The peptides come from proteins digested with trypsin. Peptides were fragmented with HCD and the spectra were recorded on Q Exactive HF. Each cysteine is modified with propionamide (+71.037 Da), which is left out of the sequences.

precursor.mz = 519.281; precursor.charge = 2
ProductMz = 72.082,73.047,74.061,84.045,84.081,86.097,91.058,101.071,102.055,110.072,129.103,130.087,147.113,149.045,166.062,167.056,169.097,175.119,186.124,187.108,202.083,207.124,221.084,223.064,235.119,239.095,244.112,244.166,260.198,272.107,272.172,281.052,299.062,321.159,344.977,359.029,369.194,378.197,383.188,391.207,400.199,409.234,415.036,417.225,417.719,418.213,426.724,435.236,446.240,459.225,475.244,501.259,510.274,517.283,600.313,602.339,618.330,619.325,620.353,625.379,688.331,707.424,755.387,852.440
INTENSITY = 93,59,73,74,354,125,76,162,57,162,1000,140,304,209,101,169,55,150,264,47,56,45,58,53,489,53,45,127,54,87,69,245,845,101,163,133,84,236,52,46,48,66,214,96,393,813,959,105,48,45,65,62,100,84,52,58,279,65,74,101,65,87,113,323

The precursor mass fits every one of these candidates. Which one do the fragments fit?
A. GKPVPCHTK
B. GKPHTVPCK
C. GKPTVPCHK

Answer: B
In terms of matched b and y ions, the counts are 6 for A, 11 for B and 6 for C.

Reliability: near certain
Assignments:
72.082  immonium V
74.061  immonium T
84.081  immonium K-NH3
110.072  immonium H
129.103  y1-H2O
130.087  y1-NH3
147.113  y1
169.097  b2-NH3
186.124  b2
207.124  internal-PH-CO
235.119  internal-PH
244.112  internal-PC-CO
272.107  internal-PC
321.159  y2
369.194  y6-H2O++
378.197  y6++
400.199  y3-H2O
417.719  y7-H2O++
418.213  y3
426.724  y7++
435.236  internal-PHTV
510.274  parent-H2O++
517.283  y4
600.313  y5-H2O
602.339  b6-H2O
618.330  y5
620.353  b6
755.387  y6
852.440  y7